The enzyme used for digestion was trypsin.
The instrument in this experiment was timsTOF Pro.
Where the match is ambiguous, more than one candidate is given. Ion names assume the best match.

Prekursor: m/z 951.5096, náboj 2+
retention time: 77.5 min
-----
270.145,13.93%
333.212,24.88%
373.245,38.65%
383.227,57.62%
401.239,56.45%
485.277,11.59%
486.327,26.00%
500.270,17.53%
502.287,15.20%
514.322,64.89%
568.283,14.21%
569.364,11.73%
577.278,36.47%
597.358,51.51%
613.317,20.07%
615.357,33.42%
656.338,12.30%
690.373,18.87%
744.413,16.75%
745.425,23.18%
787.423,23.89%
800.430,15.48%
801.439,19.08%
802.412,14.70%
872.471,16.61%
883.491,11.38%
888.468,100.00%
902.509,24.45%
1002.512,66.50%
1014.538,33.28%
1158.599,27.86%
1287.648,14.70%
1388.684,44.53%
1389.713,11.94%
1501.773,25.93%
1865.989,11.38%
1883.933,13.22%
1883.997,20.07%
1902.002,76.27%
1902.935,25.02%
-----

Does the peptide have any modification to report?
No modifications to list.

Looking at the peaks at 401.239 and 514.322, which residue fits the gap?
The two peaks differ by 113.083; this matches leucine or isoleucine (L/I), residue mass 113.084.

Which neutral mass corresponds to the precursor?
Taking the proton mass 1.00728 off the m/z and then multiplying by 2 gives 1901.005 Da.

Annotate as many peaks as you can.
333.212 y3; 577.278 y5; 690.373 y6; 888.468 y8; 1002.512 y9; 1158.599 y11; 1287.648 y12; 1388.684 y13; 1501.773 y14; 401.239 b4; 514.322 b5; 744.413 b7; 801.439 b8; 1014.538 b10; 270.145 b3-H2O; 383.227 b4-H2O; 597.358 b6-H2O; 373.245 a4; 486.327 a5; 1902.002 precursor

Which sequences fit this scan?
ISSLITEGVNPTLDEVSK [0.99]